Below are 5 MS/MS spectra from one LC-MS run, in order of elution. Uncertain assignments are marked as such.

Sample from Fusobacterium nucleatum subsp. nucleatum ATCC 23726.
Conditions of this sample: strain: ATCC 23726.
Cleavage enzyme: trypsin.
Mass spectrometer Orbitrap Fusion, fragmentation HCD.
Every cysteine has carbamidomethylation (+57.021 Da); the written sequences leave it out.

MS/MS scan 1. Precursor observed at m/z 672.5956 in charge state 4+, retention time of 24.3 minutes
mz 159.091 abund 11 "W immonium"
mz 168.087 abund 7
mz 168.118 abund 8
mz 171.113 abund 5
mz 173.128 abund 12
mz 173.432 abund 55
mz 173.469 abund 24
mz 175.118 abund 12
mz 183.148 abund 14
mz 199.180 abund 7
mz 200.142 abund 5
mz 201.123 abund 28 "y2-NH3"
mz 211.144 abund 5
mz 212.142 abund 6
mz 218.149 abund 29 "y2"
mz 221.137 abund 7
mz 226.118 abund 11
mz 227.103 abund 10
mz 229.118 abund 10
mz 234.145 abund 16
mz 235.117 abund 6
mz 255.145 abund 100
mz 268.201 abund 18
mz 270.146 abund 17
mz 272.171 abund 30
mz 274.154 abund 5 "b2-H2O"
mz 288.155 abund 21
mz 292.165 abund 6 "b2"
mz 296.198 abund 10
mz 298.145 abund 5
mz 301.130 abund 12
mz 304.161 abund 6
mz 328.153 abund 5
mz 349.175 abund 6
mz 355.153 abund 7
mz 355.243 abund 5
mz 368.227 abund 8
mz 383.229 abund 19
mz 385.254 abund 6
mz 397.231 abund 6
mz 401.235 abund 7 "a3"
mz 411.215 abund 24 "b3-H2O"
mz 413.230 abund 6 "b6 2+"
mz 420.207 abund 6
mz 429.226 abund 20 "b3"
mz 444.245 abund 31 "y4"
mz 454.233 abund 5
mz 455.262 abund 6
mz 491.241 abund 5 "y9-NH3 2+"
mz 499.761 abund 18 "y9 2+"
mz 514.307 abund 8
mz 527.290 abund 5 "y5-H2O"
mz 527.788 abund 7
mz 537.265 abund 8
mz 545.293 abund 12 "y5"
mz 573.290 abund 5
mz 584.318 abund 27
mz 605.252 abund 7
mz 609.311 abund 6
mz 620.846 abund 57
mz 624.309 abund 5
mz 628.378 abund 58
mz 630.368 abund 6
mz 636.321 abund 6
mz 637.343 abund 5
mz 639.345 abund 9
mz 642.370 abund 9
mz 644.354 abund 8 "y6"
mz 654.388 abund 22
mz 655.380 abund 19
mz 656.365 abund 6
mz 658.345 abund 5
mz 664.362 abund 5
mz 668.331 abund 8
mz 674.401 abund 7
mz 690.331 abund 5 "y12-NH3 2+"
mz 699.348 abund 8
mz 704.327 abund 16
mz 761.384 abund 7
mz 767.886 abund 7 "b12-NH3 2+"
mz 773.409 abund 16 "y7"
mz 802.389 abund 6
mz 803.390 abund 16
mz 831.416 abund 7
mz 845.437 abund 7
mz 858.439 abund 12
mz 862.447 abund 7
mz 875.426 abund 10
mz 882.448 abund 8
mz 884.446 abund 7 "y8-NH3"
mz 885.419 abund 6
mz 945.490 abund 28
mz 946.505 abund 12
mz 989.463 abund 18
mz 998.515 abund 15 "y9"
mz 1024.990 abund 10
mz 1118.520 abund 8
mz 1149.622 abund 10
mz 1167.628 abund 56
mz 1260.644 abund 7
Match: KYHPIWLNTHFNHPQEVTPEAK selected as M+1
Confidence: 85%
Other candidates: something unlisted, probability 15%
Mods: none; Chemical formula: C125H180N34O33; Share of listed intensity explained: 20%

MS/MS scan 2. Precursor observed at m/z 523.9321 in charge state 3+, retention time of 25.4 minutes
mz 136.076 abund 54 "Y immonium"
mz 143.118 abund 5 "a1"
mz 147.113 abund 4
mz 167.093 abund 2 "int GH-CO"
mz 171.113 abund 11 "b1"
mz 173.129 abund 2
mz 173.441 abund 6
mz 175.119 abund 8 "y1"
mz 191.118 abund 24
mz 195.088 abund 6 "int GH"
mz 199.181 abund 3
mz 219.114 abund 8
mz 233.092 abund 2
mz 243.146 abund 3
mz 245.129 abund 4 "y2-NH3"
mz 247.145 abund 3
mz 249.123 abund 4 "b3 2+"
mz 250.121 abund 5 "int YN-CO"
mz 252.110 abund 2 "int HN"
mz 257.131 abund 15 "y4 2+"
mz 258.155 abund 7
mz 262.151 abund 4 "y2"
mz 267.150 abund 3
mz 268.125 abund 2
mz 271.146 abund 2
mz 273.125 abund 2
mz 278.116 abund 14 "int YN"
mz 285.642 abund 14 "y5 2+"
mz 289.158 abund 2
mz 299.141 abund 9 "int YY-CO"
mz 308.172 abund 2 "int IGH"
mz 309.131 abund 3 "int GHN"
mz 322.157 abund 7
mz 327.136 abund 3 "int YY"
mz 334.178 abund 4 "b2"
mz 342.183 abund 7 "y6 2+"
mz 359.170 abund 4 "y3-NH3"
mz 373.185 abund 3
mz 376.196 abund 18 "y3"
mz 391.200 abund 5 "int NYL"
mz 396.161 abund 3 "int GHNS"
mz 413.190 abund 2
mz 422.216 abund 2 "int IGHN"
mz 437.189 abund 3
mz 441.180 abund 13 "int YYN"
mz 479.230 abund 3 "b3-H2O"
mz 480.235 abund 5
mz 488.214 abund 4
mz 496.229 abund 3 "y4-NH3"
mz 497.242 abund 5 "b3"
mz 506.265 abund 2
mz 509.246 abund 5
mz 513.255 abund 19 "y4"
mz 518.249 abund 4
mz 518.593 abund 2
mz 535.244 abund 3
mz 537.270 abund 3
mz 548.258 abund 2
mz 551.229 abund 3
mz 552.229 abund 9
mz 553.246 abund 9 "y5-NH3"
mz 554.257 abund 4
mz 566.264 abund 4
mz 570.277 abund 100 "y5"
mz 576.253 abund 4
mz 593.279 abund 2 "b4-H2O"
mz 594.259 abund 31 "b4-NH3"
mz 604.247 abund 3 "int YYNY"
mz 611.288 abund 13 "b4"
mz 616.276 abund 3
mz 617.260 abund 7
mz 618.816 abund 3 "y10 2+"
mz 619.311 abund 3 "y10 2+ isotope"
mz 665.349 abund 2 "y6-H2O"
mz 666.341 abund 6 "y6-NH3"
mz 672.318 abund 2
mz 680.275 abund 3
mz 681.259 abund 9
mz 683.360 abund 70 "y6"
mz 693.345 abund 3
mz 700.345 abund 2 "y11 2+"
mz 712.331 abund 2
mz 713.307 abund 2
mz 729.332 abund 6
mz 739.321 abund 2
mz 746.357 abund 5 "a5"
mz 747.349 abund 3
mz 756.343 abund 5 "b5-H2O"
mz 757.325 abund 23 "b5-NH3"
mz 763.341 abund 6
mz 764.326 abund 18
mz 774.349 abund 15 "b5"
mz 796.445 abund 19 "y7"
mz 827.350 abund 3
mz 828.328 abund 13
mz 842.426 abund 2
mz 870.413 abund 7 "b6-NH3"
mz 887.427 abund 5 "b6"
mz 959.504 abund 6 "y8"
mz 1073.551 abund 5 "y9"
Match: [+42.0106]-KYYNYLIGHNSR
Confidence: 90%
Mods: acetylation on the N-terminus; Chemical formula: C72H104N20O20; Precursor mass error: +0.6 ppm; Share of listed intensity explained: 72%

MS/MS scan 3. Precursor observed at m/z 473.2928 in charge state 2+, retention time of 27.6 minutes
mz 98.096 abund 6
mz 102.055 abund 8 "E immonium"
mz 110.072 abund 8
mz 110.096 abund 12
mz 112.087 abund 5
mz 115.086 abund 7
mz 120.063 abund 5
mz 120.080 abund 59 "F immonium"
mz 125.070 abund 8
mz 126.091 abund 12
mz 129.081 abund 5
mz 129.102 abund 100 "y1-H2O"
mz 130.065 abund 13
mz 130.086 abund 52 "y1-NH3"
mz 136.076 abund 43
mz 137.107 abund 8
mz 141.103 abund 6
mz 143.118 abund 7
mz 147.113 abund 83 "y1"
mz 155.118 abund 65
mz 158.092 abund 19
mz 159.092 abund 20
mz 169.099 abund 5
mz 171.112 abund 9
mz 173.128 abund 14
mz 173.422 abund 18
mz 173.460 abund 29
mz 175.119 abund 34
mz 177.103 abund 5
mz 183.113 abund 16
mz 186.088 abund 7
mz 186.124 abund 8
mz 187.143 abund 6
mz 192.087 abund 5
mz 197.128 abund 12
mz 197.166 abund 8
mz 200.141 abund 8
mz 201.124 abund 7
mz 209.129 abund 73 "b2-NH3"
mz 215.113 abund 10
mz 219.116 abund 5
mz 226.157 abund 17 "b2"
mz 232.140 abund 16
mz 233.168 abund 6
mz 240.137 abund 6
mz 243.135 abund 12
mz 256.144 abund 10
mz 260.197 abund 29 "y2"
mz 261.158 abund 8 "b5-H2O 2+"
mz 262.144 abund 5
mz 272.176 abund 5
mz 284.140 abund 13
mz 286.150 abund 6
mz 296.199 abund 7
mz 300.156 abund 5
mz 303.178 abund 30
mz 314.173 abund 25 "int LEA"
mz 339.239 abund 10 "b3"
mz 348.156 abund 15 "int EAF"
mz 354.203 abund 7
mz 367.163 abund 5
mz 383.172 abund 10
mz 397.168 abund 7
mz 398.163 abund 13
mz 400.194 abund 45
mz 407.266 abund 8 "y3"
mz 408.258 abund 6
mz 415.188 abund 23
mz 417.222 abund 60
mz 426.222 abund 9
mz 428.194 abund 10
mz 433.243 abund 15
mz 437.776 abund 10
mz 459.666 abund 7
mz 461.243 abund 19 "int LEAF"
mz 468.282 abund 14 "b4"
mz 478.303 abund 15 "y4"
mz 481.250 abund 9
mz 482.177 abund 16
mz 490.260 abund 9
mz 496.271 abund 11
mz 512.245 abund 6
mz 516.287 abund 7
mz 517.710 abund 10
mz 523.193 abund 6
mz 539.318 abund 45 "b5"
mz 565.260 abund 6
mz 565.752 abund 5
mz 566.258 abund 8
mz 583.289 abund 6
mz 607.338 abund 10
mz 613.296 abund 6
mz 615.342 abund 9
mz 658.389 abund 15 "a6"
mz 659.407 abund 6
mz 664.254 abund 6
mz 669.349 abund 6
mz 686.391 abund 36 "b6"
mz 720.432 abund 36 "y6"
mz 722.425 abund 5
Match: [+26.0157]-AKLEAFIK
Confidence: 90%
Mods: an acetaldehyde adduct on the N-terminus; Precursor mass error: +1.6 ppm; Share of listed intensity explained: 41%

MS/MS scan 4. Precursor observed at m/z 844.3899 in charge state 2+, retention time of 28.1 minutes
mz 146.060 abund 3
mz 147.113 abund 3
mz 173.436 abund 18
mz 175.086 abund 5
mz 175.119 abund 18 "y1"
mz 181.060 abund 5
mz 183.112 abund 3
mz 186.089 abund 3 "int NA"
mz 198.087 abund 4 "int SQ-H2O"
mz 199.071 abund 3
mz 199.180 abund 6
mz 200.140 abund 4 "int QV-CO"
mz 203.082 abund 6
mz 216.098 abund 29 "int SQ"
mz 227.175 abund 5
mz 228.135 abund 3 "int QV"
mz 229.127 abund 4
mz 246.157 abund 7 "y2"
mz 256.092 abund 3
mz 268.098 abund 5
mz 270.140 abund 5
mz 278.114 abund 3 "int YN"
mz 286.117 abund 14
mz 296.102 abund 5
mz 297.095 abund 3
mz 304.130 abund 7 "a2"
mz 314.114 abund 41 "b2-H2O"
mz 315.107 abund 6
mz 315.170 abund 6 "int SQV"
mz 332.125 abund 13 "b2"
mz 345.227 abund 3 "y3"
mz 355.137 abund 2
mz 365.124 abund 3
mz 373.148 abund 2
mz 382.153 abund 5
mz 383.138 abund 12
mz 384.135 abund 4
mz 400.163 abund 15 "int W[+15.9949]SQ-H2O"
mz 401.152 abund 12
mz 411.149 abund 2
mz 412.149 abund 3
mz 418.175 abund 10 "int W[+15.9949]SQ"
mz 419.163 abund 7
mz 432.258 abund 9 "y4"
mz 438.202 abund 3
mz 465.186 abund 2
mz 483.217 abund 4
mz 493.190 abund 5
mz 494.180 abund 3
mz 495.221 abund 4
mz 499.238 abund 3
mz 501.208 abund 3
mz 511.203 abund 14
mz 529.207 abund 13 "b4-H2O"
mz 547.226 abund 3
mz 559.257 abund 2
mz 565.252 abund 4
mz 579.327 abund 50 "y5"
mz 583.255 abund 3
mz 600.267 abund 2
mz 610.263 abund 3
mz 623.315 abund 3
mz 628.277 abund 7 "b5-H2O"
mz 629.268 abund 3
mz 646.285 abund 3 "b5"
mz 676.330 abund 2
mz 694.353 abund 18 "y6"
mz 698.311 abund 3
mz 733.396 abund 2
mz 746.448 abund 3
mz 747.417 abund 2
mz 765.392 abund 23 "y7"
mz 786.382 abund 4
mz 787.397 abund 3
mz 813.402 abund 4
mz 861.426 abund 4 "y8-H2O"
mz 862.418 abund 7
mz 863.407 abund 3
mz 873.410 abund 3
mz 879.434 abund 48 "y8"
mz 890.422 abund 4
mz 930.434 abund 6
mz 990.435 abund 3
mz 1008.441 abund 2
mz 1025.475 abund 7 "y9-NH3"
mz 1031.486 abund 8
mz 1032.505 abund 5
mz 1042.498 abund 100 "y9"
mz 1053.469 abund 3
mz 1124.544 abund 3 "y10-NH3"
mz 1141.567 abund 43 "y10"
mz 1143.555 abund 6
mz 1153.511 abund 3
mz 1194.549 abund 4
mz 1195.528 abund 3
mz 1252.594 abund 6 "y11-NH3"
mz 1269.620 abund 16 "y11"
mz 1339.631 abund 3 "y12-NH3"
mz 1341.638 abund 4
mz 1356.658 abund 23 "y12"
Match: EW[+15.9949]SQVYNADFSVAR
Confidence: 75%
Other candidates: something unlisted, probability 25%

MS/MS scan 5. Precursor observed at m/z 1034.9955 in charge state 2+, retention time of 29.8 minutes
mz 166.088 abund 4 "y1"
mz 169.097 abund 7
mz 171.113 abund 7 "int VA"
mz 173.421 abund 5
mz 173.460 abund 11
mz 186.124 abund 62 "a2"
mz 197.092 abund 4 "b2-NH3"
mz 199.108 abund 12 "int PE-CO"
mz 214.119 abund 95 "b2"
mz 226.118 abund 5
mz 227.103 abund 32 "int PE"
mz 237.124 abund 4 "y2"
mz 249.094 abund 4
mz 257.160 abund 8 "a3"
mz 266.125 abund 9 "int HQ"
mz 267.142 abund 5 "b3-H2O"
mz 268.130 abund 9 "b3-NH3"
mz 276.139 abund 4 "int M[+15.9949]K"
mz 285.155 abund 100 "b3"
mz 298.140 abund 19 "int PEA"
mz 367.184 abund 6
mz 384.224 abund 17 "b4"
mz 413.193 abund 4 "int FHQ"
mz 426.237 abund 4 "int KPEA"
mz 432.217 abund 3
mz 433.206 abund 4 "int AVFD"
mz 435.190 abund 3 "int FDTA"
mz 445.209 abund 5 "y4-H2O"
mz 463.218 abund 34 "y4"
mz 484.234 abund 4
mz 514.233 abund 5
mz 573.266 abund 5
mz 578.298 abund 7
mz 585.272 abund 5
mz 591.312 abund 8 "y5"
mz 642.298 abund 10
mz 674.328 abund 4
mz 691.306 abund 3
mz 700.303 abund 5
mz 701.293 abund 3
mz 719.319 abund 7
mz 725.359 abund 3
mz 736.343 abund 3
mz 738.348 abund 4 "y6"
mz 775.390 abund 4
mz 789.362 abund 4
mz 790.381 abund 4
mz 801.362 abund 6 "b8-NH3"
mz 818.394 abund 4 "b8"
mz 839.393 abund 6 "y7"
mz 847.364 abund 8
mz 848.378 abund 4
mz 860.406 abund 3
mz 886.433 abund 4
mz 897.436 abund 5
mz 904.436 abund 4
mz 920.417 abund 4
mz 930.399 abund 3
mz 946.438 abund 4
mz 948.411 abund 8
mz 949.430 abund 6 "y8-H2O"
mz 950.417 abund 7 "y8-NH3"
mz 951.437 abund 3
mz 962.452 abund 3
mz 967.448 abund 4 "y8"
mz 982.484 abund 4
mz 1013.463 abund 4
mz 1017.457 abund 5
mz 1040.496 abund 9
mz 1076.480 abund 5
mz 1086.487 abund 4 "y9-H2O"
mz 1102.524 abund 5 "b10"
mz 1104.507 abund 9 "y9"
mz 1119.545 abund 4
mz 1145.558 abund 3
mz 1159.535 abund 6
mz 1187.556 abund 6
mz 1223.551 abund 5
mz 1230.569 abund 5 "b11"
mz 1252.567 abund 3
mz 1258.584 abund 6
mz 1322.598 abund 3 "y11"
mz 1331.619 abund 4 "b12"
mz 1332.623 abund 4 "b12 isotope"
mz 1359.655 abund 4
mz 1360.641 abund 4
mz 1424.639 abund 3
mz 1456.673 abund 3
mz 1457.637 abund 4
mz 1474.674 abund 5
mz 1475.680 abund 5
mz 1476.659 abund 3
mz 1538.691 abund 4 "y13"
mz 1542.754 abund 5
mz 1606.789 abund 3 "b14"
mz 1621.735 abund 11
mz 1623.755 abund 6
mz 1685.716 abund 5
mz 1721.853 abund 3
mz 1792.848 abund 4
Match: NVAVFDTAFHQTM[+15.9949]KPEAF
Confidence: 99%
Mods: oxidation on M13; Chemical formula: C94H137N23O28S; Precursor mass error: +1.9 ppm; Share of listed intensity explained: 64%